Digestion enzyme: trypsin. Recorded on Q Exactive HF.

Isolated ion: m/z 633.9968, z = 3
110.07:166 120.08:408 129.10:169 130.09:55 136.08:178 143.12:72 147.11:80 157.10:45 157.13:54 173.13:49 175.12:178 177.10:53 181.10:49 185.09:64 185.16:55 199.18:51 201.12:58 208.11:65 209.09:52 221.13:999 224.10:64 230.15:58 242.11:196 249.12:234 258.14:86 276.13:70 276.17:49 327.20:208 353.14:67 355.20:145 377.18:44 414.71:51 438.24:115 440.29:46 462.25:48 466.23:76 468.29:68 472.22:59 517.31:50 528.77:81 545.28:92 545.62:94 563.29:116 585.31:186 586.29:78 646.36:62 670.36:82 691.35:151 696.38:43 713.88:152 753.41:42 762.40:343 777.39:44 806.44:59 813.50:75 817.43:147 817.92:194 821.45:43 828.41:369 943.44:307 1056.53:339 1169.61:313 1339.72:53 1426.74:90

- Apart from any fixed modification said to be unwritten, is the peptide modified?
  None to report.

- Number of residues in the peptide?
  The peptide has 16 residues.

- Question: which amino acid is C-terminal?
  Arginine, written R.

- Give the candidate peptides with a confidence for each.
  TFQPSGILLDHQTWTR
Reliability: near certain, 99%

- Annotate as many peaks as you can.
  a2+ 221.13
Imm-F 120.08
y6+ 828.41
y13++ 762.40
y8+ 1056.53
y9+ 1169.61
y7+ 943.44
b2+ 249.12
PSG internal 242.11
y14-NH3++ 817.92
y9++ 585.31
y1+ 175.12
Imm-H 110.07
y12++ 713.88
y5+ 691.35
y14-H2O++ 817.43
PSGI internal 355.20
y4+ 563.29
y4-H2O+ 545.28
y12+ 1426.74
SGI internal 258.14
y11++ 670.36
y8++ 528.77
FQ internal 276.13
PS internal 185.09
PSG-H2O internal 224.10
y7++ 472.22
y11+ 1339.72
y6++ 414.71
y2+ 276.17
y3+ 462.25
PS-CO internal 157.10
b3+ 377.18
y13-H2O++ 753.41

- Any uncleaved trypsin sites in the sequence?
  The peptide contains none.

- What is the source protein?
  Laminin subunit alpha-3 (LAMA3, Q16787), residues 2799 to 2814.

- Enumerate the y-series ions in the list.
  y1, y2, y3, y4, y5, y6, y7, y8, y9, y11, y12 and y13.

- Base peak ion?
  At m/z 221.13: a2+, corresponding to the first 2 residues (TF), charge 1+, minus CO.